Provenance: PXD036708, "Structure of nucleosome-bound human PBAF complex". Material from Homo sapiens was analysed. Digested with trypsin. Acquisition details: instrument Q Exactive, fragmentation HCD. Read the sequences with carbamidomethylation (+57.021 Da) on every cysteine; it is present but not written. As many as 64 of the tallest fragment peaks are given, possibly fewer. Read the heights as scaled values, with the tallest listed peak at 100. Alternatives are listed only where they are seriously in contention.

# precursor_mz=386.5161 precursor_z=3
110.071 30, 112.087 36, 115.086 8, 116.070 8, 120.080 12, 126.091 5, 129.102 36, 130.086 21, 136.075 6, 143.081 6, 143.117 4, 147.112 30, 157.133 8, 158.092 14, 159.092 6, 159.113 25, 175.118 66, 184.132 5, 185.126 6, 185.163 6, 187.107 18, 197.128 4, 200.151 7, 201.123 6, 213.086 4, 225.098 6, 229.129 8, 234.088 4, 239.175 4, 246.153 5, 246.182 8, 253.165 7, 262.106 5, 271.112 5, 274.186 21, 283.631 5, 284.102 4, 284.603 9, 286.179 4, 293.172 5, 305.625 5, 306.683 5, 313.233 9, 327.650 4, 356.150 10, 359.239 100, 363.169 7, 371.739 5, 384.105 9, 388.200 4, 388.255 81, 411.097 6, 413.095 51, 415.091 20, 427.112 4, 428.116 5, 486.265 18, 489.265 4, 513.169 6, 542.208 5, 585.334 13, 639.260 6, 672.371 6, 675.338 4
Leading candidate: [Gln->pyro-Glu]-QNFHMEQLK
Estimated confidence: low
Other possibilities: none found
Observed mass: 1156.526 Da
Fragment ions:
y1 147.112
y3 388.255
y1-H2O 129.102
y1-NH3 130.086
Imm-H 110.071
Imm-F 120.080